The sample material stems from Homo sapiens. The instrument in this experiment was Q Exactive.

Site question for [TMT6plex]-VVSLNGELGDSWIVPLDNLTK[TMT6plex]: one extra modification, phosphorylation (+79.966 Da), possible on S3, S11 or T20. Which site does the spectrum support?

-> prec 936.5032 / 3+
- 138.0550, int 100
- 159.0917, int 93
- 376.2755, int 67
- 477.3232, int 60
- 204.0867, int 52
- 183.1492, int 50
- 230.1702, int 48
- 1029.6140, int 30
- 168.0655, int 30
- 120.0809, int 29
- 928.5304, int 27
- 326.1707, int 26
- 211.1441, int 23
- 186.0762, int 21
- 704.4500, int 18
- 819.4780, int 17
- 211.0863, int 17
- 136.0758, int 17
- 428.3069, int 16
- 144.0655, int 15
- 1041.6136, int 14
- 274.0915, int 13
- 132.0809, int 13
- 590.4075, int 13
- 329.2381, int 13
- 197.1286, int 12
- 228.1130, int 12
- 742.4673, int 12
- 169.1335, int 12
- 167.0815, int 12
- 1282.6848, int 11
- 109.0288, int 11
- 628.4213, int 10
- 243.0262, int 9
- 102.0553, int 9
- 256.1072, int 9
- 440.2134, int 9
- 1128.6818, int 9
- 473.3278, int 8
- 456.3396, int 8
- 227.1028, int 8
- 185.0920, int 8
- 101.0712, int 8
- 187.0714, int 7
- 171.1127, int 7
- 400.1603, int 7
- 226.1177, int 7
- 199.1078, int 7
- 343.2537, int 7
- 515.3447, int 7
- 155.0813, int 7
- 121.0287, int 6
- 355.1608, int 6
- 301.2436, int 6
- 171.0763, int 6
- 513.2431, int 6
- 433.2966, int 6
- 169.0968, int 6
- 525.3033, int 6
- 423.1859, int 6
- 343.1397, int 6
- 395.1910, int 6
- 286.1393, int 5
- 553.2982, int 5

The modification resides on S11; written in full, [TMT6plex]-VVSLNGELGDS[Phospho]WIVPLDNLTK[TMT6plex]. The ions b5 at 742.4673, b7 at 928.5304 and b8 at 1041.6136 fit S11 and not S3. Evidence: y2 at 477.3232, y4 at 704.4500 and y7 at 1029.6140. Fits S11. Does not fit T20.

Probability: 0.99
Assignments: 159.0917 = immonium W; 376.2755 = y1; 477.3232 = y2; 230.1702 = whole tag; 1029.6140 = y7; 928.5304 = b7; 326.1707 = int. PLD; 704.4500 = y4; 819.4780 = y5; 428.3069 = b2; 1041.6136 = b8; 590.4075 = y3; 329.2381 = b1; 742.4673 = b5; 1282.6848 = b11-H3PO4; 628.4213 = b4; 102.0553 = immonium E; 440.2134 = int. PLDN; 1128.6818 = y8; 301.2436 = a1; 286.1393 = int. LGD; 553.2982 = int. PLDNL